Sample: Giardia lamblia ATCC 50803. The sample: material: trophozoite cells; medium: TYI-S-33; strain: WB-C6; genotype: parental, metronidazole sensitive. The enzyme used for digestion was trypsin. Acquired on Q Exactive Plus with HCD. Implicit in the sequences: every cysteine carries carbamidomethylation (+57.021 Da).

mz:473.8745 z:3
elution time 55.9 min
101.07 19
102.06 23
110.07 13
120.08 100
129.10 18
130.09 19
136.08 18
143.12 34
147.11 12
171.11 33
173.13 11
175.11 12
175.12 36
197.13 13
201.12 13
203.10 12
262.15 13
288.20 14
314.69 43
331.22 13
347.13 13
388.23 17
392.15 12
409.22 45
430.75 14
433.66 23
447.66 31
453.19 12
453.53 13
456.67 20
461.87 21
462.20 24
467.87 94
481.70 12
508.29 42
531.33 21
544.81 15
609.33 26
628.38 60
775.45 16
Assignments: imm Q (101.07); a1+ (102.06); imm F (120.08); y1+ (175.12); a2+ (203.10); y2+ (262.15); precursor-H2O+++ (467.87); y8++ (481.70); y4+ (508.29)
Peptide matches:
* ETVQDTAEVFSR, carrying a calcium ion in place of two protons (+37.947 Da) at an undetermined site [40%]